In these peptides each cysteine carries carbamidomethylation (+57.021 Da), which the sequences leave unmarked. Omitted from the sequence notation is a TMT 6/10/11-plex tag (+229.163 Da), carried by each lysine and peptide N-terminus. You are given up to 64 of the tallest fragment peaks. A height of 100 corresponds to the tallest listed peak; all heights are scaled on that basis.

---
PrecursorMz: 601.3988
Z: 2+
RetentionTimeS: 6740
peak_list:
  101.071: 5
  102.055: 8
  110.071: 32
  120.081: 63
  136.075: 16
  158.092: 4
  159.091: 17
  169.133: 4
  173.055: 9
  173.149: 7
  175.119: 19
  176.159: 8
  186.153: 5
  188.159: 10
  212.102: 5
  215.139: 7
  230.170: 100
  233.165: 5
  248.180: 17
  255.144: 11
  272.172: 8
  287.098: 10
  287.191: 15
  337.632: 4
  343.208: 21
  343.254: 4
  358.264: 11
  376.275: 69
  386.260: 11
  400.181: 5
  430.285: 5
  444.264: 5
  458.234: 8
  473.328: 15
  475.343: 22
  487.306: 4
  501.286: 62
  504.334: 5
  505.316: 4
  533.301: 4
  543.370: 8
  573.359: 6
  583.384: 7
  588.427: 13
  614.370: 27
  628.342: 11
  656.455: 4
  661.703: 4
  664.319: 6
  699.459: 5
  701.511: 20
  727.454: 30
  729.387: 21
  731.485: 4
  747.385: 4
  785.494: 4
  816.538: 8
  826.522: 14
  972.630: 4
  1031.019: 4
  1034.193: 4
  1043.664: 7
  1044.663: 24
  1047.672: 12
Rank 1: GVDLLVK (almost certain, 98%)
Modifications: only the fixed ones; Calculated mass: 1200.7848 Da; Precursor mass error: -1.4 ppm; Cleavages seen: 6 of 6; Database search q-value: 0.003; Protein: Inhibitor of Bruton tyrosine kinase (Ibtk, Q6ZPR6); Organism: Mus musculus; Neutral mass: 1200.783 Da; Order taken from the database: none
Peak labels:
tag ion 230.170
b1 287.191
a2 358.264
y1 376.275
b2 386.260
y2 475.343
b3 501.286
y3 588.427
b4 614.370
a5 699.459
y4 701.511
b5 727.454
y5 816.538
b6 826.522

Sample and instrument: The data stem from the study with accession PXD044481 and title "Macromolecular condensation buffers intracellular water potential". Species: Mus musculus. Sample conditions: material: primary lung fibroblasts; tmt channels: control, hypoosmotic, hyperosmotic, low temperature, high temperature (duplicates) mixed in one run. Protein digestion was performed with trypsin. How were the spectra acquired? On Q Exactive, using HCD.